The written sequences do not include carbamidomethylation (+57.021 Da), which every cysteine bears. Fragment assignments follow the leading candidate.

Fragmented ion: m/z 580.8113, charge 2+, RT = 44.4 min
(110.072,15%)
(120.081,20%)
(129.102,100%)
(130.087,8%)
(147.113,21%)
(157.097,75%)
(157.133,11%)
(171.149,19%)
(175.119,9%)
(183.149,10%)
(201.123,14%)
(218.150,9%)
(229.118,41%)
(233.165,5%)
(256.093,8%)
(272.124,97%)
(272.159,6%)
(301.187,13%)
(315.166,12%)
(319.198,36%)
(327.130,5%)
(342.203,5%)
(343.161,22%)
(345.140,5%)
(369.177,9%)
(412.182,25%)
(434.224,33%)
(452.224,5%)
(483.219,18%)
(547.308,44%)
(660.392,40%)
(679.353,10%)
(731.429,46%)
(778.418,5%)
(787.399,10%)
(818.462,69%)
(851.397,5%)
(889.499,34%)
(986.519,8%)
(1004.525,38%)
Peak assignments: {"y1": 147.113, "y2": 218.150, "y3": 319.198, "y4": 434.224, "y5": 547.308, "y6": 660.392, "y7": 731.429, "y8": 818.462, "y9": 889.499, "y10": 1004.525, "b1": 157.097, "b2": 272.124, "b3": 343.161, "y1-NH3": 130.087, "y2-NH3": 201.123, "y3-H2O": 301.187, "y10-H2O": 986.519, "b4-H2O": 412.182, "b5-H2O": 483.219, "a1": 129.102, "a3": 315.166, "int LD": 229.118, "int SAI": 272.159, "int ILD": 342.203, "int DASA": 345.140}
Proposed peptides: {"[Carbamyl]-LDASAILDTAK": 0.90}
Molecular formula: C49H85N13O19
Theoretical neutral mass: 1159.6085 Da
Precursor mass error: -0.4 ppm
Matched intensity: 85%
Source protein: Leucine-rich PPR motif-containing protein, mitochondrial (Lrpprc, Q6PB66)
Species: Mus musculus

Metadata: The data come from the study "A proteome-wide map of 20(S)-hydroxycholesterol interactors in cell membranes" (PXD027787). Sample organism: Mus musculus. Experimental condition: strain: NIH3T3; material: cell lysate; extract: biotinylated 20(S)-hydroxycholesterol probe pulldown. Protease used: trypsin. Ions fragmented via HCD.